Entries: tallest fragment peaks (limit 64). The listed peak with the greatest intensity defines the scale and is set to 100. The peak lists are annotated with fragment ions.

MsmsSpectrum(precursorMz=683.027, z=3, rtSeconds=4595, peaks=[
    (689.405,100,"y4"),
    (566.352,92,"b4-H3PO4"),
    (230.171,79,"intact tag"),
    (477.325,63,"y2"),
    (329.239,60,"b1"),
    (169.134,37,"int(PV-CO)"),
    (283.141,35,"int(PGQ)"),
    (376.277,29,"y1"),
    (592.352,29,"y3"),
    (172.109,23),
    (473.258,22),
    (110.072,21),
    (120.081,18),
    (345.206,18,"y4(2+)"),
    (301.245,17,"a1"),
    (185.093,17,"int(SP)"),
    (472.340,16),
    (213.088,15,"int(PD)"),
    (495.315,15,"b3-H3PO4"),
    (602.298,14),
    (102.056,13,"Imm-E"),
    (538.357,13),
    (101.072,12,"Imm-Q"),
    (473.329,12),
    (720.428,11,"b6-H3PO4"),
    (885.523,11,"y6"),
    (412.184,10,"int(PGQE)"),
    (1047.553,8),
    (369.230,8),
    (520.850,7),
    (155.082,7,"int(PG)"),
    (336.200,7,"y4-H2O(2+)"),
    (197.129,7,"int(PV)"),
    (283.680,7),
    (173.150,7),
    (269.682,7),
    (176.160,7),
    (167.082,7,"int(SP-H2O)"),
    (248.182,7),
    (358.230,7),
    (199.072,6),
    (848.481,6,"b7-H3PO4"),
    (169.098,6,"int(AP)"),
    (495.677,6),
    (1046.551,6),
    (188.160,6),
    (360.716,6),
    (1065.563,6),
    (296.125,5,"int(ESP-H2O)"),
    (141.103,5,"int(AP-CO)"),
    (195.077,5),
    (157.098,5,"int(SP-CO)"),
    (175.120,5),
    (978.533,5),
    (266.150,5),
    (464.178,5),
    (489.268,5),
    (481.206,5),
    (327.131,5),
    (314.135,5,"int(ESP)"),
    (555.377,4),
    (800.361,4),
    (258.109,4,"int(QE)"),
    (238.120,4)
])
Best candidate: [TMT6plex]-VPS[Phospho]APGQESPVPDTK[TMT6plex]
Chance of being right: 0.99
Calculated monoisotopic mass: 2046.0440 Da
Cleavages seen: 6 of 14
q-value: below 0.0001
Protein match: Microtubule-associated protein 1A (Map1a, Q9QYR6)
Position in protein: 1781-1795
Organism: Mus musculus

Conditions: The sample under study is from Mus musculus. Sample details: method: TMT labelled, phosphopeptide enrichment, LC-MS/MS. Cleaved with trypsin. Frag. method: HCD.